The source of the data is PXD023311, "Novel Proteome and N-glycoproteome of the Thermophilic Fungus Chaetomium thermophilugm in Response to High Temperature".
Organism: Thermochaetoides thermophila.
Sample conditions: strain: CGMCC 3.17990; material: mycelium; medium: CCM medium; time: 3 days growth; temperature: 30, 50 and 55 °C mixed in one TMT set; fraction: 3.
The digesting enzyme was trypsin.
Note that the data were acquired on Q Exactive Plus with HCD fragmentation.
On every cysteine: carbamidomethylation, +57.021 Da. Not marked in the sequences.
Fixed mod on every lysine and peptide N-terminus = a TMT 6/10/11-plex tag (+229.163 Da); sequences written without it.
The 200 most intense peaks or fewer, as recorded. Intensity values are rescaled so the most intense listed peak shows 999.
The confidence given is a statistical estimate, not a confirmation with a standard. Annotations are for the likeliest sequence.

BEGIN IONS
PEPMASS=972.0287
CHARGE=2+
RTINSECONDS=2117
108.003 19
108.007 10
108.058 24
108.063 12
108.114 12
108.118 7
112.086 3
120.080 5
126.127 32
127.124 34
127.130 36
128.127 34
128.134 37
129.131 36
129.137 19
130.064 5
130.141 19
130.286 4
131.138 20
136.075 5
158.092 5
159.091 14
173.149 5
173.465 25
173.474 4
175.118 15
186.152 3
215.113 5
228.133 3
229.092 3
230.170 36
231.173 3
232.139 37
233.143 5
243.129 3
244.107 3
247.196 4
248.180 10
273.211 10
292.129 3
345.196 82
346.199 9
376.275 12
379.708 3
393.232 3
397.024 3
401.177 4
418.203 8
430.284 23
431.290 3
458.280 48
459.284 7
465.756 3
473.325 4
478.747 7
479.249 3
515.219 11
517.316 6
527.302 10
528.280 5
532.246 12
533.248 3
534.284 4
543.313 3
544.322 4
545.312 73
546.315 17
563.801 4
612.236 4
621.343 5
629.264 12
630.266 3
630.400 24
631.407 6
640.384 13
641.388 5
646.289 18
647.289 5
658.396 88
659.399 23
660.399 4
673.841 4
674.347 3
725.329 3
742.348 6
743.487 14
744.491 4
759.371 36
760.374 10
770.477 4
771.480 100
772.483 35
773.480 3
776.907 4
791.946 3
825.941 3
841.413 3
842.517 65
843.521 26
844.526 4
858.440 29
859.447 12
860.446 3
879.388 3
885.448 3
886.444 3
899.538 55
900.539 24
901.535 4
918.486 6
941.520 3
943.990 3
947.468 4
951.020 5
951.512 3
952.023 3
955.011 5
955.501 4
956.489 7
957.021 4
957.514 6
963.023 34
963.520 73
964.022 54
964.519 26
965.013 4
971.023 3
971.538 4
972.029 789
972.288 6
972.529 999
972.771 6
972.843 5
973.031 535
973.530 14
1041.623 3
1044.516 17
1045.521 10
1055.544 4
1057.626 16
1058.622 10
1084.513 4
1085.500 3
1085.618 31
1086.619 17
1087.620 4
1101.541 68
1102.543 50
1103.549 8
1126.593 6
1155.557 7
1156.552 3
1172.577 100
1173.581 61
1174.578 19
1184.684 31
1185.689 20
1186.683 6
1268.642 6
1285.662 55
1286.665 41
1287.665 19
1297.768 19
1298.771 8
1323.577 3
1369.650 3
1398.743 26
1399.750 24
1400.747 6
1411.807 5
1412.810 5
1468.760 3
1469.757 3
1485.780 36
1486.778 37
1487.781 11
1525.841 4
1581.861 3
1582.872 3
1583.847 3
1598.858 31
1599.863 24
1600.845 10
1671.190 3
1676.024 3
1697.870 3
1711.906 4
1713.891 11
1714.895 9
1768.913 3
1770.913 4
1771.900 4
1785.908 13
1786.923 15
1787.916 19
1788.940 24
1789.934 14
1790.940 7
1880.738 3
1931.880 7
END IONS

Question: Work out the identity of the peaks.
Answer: 175.118 (y1), 232.139 (y2), 418.203 (y4), 532.246 (y5), 646.289 (y6), 759.371 (y7), 858.440 (y8), 1044.516 (y9), 1101.541 (y10), 1172.577 (y11), 1285.662 (y12), 1398.743 (y13), 1485.780 (y14), 1598.858 (y15), 345.196 (b1), 458.280 (b2), 545.312 (b3), 658.396 (b4), 771.480 (b5), 842.517 (b6), 899.538 (b7), 1085.618 (b8), 1184.684 (b9), 1297.768 (b10), 1411.807 (b11), 1525.841 (b12), 1582.872 (b13), 1711.906 (b14), 158.092 (y1-17), 215.113 (y2-17), 401.177 (y4-17), 515.219 (y5-17), 629.264 (y6-17), 742.348 (y7-17), 841.413 (y8-17), 1084.513 (y10-17), 1155.557 (y11-17), 1268.642 (y12-17), 1468.760 (y14-17), 527.302 (b3-18), 640.384 (b4-18), 430.284 (a2), 517.316 (a3), 630.400 (a4), 743.487 (a5), 1057.626 (a8), 963.023 (precursor-18(2+)), 963.520 (precursor-17(2+)), 972.029 (precursor(2+)), 228.133 (int. LN), 229.092 (int. NN), 244.107 (int. GW), 112.086 (imm(R-17)), 159.091 (imm(W)), 230.170 (intact tag), 126.127 (reporter), 127.124 (reporter), 127.130 (reporter), 128.127 (reporter), 128.134 (reporter), 129.131 (reporter), 129.137 (reporter), 130.141 (reporter), 131.138 (reporter), 231.173 (intact tag M+1), 233.143 (y2 M+1), 346.199 (b1 M+1), 431.290 (a2 M+1), 459.284 (b2 M+1), 533.248 (y5 M+1), 546.315 (b3 M+1), 630.266 (y6-17 M+1), 631.407 (a4 M+1), 641.388 (b4-18 M+1), 647.289 (y6 M+1), 659.399 (b4 M+1), 660.399 (b4 M+2), 744.491 (a5 M+1), 760.374 (y7 M+1), 772.483 (b5 M+1), 773.480 (b5 M+2), 843.521 (b6 M+1), 844.526 (b6 M+2), 859.447 (y8 M+1), 860.446 (y8 M+2), 900.539 (b7 M+1), 901.535 (b7 M+2), 964.022 (precursor-17(2+) M+1), 964.519 (precursor-17(2+) M+2), 965.013 (precursor-17(2+) M+3), 972.529 (precursor(2+) M+1), 973.031 (precursor(2+) M+2), 973.530 (precursor(2+) M+3), 1045.521 (y9 M+1), 1058.622 (a8 M+1), 1086.619 (b8 M+1), 1087.620 (b8 M+2), 1102.543 (y10 M+1), 1103.549 (y10 M+2), 1156.552 (y11-17 M+1), 1173.581 (y11 M+1), 1174.578 (y11 M+2), 1185.689 (b9 M+1), 1186.683 (b9 M+2), 1286.665 (y12 M+1), 1287.665 (y12 M+2), 1298.771 (b10 M+1), 1399.750 (y13 M+1), 1400.747 (y13 M+2), 1412.810 (b11 M+1), 1469.757 (y14-17 M+1), 1486.778 (y14 M+1), 1487.781 (y14 M+2), 1599.863 (y15 M+1)

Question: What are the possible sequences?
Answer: DLSLLAGWVLNNGEGR (very strong, 99%)

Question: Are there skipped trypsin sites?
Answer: None were missed.

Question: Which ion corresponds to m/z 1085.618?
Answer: m/z 1085.618 is identified as b8, representing the first 8 residues (DLSLLAGW), charge 1+.

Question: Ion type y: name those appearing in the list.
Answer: y1, y2, y4, y5, y6, y7, y8, y9, y10, y11, y12, y13, y14 and y15.